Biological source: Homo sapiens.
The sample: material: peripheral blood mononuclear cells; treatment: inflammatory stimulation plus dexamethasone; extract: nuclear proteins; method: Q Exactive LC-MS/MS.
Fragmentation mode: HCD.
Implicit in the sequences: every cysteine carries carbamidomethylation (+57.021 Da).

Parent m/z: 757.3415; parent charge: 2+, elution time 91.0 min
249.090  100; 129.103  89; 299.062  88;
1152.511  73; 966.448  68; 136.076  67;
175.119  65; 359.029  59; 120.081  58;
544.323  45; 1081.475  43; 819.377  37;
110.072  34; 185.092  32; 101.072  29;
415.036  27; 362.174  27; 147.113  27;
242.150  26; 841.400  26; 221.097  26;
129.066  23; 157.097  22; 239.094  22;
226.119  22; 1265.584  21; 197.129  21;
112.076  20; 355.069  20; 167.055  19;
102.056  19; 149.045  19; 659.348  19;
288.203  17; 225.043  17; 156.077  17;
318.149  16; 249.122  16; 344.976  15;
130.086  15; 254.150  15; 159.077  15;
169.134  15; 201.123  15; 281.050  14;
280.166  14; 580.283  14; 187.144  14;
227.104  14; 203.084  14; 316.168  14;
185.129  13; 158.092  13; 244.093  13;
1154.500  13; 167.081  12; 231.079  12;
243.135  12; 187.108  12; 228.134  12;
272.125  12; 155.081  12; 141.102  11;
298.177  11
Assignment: M[+15.9949]TLADFCDQQLR, very strong, 99%
Mods: oxidation on M1
Error: -1.1 ppm
Share of listed intensity explained: 40%
Bonds covered: 9 of 11
Protein: DNA-dependent protein kinase catalytic subunit (PRKDC, P78527)
Location: 3414-3425
Order not fixed by the main ion series: M1-T2
Fragment ions: 101.072 [immonium Q] | 120.081 [immonium F] | 158.092 [y1-NH3] | 175.119 [y1] | 185.092 [b2-CH4SO] | 221.097 [a2] | 231.079 [b2-H2O] | 249.090 [b2] | 288.203 [y2] | 298.177 [b3-CH4SO] | 362.174 [b3] | 544.323 [y4] | 659.348 [y5] | 819.377 [y6] | 966.448 [y7] | 1081.475 [y8] | 1152.511 [y9] | 1265.584 [y10]